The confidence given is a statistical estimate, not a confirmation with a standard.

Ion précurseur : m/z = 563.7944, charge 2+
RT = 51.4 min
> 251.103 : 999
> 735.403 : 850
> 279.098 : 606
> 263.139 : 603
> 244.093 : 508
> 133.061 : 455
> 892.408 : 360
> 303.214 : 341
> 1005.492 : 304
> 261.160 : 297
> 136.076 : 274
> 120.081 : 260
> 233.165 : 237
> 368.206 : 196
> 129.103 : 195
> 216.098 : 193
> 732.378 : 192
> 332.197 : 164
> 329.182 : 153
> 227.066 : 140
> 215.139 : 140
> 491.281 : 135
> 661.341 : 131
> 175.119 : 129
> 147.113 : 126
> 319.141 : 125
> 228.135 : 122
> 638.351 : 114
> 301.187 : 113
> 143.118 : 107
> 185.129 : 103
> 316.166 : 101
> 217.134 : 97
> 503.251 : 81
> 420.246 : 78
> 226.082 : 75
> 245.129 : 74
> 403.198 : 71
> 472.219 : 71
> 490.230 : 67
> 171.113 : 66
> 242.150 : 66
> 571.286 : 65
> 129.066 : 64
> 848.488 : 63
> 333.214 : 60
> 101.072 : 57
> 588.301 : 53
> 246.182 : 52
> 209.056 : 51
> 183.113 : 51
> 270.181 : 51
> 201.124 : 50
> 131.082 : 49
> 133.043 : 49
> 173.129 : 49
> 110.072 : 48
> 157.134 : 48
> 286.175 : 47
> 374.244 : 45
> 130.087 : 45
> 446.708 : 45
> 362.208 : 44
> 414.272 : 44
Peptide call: DYIPFASSVK
Reliability: almost certain
Mods: none
Formula: C53H79N11O16
Calculated mass: 1125.5706 Da
Precursor error: +3.2 ppm
Share of listed intensity explained: 40%
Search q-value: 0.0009
From protein: Uncharacterized protein LOC116297746 (LOC116297746, A0A6P8I265)
Position in protein: 626-635
Precursor neutral mass: 1125.574 Da
Order not fixed by the main ion series: D1-Y2
Assigned peaks: 251.103 = a_2 | 735.403 = y_7 | 279.098 = b_2 | 136.076 = Y immonium | 120.081 = F immonium | 368.206 = y_7(2+) | 129.103 = y_1-H2O | 491.281 = y_5 | 147.113 = y_1 | 638.351 = y_6 | 316.166 = int. PFA | 420.246 = y_4 | 403.198 = int. PFAS | 490.230 = int. PFASS | 848.488 = y_8 | 333.214 = y_3 | 246.182 = y_2 | 130.087 = y_1-NH3

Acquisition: The sample was obtained from Actinia fragacea. Sample details: extract: SDT buffer protein extract, trypsin digest. The digest was prepared with trypsin. Instrument: Q Exactive HF (fragmentation by HCD).